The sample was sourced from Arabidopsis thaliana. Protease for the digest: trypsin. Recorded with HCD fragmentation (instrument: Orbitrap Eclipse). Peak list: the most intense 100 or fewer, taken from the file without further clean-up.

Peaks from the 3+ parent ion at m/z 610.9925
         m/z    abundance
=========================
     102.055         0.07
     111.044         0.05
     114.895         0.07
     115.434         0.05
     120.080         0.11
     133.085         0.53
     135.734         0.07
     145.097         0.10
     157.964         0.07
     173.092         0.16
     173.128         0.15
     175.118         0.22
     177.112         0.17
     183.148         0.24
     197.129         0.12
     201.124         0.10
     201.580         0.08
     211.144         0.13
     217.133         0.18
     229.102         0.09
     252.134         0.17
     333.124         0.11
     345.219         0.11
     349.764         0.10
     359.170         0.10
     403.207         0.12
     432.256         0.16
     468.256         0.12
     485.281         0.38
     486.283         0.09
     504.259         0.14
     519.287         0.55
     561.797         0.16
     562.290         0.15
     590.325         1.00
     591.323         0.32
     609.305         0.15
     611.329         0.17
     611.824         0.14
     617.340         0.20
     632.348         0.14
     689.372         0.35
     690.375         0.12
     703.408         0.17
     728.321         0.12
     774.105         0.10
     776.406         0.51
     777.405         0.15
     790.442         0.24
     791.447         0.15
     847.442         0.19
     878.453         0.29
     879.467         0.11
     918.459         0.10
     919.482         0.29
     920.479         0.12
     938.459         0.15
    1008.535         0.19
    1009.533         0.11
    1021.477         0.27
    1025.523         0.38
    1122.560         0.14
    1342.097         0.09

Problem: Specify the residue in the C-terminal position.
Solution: The residue is arginine (R).

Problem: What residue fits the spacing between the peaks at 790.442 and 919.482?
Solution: The step is 129.040; glutamate (E) has residue mass 129.043 and matches it.

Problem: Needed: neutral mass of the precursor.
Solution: Mass (neutral) 1829.956 Da, computed as (m/z − 1.00728) × 3.

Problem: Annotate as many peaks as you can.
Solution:
175.118 y1
345.219 y3
432.256 y4
519.287 y5
590.325 y6
703.408 y7
790.442 y8
919.482 y9
173.092 b2
252.134 b3-H2O
145.097 a2
102.055 imm(E)
591.323 y6 M+1
791.447 y8 M+1
920.479 y9 M+1

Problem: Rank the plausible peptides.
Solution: ATPLPMSTLESLASSAVR
Certainty: almost certain, 99%
Could also be: -